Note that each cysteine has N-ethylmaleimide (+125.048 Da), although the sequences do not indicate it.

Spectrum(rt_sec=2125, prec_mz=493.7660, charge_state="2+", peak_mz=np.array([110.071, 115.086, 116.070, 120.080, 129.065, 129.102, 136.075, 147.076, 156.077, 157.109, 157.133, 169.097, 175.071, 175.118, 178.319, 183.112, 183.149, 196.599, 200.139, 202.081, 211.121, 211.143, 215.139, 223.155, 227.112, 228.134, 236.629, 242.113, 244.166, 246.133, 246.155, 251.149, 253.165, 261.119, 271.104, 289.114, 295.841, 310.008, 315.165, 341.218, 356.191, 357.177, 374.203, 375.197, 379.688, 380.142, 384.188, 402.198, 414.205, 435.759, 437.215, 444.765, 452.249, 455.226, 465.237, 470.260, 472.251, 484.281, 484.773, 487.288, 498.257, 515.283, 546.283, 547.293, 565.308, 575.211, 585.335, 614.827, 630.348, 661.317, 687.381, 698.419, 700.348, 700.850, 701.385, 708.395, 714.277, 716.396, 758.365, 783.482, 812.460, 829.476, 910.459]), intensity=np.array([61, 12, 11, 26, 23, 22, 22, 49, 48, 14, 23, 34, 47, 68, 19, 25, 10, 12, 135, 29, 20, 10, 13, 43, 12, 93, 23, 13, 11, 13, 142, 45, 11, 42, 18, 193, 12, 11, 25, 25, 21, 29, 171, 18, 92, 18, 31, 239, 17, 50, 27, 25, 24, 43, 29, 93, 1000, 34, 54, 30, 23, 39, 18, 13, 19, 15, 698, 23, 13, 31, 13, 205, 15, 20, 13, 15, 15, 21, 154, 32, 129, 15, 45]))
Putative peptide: SSNIIPEAR - almost certain
Modifications: none | Chemical formula: C41H71N13O15 | Share of listed intensity explained: 70% | Cleavages seen: 7 of 8 | Measured neutral mass: 985.517 Da | Order taken from the database: none
Ions assigned: 175.12 y1 | 246.16 y2 | 375.20 y3 | 472.25 y4 | 236.63 y4++ | 585.34 y5 | 698.42 y6 | 812.46 y7 | 175.07 b2 | 289.11 b3 | 402.20 b4 | 515.28 b5 | 157.11 y1-H2O | 455.23 y4-NH3 | 271.10 b3-H2O | 384.19 b4-H2O | 498.26 b5-NH3 | 147.08 a2 | 261.12 a3 | 374.20 a4 | 487.29 a5 | 183.15 int(IP-CO) | 200.14 int(NI-CO) | 202.08 int(SN) | 211.14 int(IP) | 228.13 int(NI) | 315.17 int(SNI) | 341.22 int(NII)

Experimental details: Organisms in this study: Yarrowia lipolytica and Rhodotorula toruloides. Cleavage enzyme: trypsin. The experiment used HCD for fragmentation.